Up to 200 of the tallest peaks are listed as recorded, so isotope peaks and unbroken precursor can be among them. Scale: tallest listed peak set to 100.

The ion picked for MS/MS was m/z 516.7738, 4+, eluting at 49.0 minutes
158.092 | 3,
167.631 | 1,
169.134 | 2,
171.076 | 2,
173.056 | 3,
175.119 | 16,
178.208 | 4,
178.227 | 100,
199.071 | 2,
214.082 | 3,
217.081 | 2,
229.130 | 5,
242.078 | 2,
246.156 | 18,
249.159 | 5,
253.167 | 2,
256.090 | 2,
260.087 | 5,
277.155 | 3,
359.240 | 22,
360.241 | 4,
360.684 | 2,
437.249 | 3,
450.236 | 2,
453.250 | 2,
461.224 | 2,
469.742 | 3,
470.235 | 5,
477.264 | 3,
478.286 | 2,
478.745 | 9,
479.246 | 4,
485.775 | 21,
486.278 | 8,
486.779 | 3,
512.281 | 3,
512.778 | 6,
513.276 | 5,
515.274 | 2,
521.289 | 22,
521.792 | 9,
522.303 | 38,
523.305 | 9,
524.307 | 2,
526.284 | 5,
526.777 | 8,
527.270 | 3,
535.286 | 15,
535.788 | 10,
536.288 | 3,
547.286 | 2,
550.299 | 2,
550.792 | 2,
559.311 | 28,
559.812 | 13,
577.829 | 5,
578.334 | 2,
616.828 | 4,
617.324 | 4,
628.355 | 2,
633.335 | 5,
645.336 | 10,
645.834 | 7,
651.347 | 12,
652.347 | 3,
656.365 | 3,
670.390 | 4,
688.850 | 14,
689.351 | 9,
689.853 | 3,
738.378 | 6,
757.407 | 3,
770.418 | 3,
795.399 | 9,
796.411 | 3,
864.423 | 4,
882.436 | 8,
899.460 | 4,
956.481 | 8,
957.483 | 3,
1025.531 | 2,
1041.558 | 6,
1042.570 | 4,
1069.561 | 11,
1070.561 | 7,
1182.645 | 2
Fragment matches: 175.119 -> y1, 246.156 -> y2, 359.240 -> y3, 522.303 -> y4, 651.347 -> y5, 738.378 -> y6, 795.399 -> y7, 882.436 -> y8, 770.418 -> b6, 899.460 -> b7, 450.236 -> b7++, 956.481 -> b8, 478.745 -> b8++, 1069.561 -> b9, 535.286 -> b9++, 1182.645 -> b10, 158.092 -> y1-NH3, 229.130 -> y2-NH3, 633.335 -> y5-H2O, 360.684 -> y6-H2O++, 864.423 -> y8-H2O, 253.167 -> b2-NH3, 469.742 -> b8-H2O++, 470.235 -> b8-NH3++, 526.284 -> b9-H2O++, 526.777 -> b9-NH3++, 199.071 -> int SE-H2O, 217.081 -> int SE, 249.159 -> int YI-CO, 277.155 -> int YI, 360.241 -> y3 isotope, 479.246 -> b8++ isotope, 523.305 -> y4 isotope, 524.307 -> y4 2nd isotope, 535.788 -> b9++ isotope, 536.288 -> b9++ 2nd isotope, 652.347 -> y5 isotope, 957.483 -> b8 isotope, 1070.561 -> b9 isotope
Putative IDs:
1. LRKEENEGLISGSEYIAR (99%)
Modifications: none
Chemical formula: C88H146N26O31
Mass error: +0.7 ppm
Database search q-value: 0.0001
Measured neutral mass: 2063.066 Da
Order not shown by the fragments: L1-N6

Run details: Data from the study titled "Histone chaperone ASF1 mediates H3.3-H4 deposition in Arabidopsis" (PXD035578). The biological source of the sample is Arabidopsis thaliana. Recorded for this sample: strain: Col-0; method: IP-MS, 140 min gradient, Orbitrap. For digestion, trypsin was used. Fragmentation type: HCD.